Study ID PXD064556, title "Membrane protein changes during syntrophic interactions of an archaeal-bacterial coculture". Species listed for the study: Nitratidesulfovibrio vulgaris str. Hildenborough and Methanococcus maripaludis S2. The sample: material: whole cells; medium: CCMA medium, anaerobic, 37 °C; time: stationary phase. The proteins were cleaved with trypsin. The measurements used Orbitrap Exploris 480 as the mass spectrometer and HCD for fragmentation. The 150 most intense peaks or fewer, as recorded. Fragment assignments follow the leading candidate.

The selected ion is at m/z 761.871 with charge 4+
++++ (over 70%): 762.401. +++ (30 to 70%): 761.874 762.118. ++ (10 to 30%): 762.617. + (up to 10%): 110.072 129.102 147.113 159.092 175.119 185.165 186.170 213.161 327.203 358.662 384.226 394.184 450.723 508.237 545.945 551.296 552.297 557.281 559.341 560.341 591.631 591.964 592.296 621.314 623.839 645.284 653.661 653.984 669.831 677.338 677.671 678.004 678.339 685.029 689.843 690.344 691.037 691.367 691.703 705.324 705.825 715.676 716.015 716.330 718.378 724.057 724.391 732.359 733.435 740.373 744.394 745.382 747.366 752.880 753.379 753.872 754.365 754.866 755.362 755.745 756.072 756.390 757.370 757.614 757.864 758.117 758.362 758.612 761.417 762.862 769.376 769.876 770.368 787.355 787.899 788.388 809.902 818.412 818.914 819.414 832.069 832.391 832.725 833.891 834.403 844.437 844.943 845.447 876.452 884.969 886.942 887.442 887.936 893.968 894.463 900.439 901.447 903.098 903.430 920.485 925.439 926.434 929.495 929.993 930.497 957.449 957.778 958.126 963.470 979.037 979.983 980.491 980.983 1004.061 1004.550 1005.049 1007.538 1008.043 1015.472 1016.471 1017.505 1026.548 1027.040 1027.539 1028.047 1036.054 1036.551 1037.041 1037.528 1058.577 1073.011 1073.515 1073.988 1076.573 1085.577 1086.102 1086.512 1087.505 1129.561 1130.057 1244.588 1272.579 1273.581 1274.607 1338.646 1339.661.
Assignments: 110.072: imm H; 159.092: imm W; 175.119: y1; 358.662: b6 2+; 384.226: internal-QAAI; 394.184: b7 2+; 450.723: b8 2+; 508.237: b9 2+; 545.945: y14 3+; 551.296: y5; 552.297: y5 13C; 557.281: y10 2+; 591.631: y15 3+; 591.964: y15 3+ 13C; 592.296: y15 3+ 13C2; 621.314: y11 2+; 645.284: b5; 653.661: y16 3+; 677.338: y17 3+; 677.671: y17 3+ 13C; 678.004: y17 3+ 13C2; 678.339: y17 3+ 13C3; 689.843: y12 2+; 690.344: y12 2+ 13C; 705.324: b12 2+; 705.825: b12 2+ 13C; 715.676: b18 3+; 716.015: b18 3+ 13C; 754.365: y13 2+; 754.866: y13 2+ 13C; 755.362: y13 2+ 13C2; 757.370: parent-H2O 4+; 757.614: parent-NH3 4+; 757.864: parent-NH3 4+ 13C; 758.117: parent-NH3 4+ 13C2; 758.362: parent-NH3 4+ 13C3; 761.874: parent 4+; 762.118: parent 4+ 13C; 769.376: b13 2+; 769.876: b13 2+ 13C; 787.355: b7; 809.902: y14-NH3 2+; 818.412: y14 2+; 818.914: y14 2+ 13C; 819.414: y14 2+ 13C2; 832.069: b21 3+; 833.891: b14 2+; 886.942: y15 2+; 887.442: y15 2+ 13C; 887.936: y15 2+ 13C2; 900.439: b8; 901.447: b8 13C; 903.098: b24 3+; 903.430: b24 3+ 13C; 957.449: b25 3+; 957.778: b25 3+ 13C; 963.470: y25 3+; 979.983: y16 2+; 980.491: y16 2+ 13C; 1015.472: b9; 1016.471: b9 13C; 1073.011: b18 2+; 1073.515: b18 2+ 13C; 1086.512: b10; 1129.561: y19 2+; 1130.057: y19 2+ 13C; 1244.588: a11; 1272.579: b11; 1273.581: b11 13C; 1274.607: b22-NH3 2+
Candidates:
  RDNMQAAIDAWHKEHQGRPHDAAAYR, probability 0.99
Chemical formula: C129H194N46O39S | Explained intensity: 49% | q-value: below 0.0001 | Protein's organism: Nitratidesulfovibrio vulgaris | Measured neutral mass: 3043.455 Da | Order not fixed by the main ion series: D2-Q5, G17-R18, P19-D21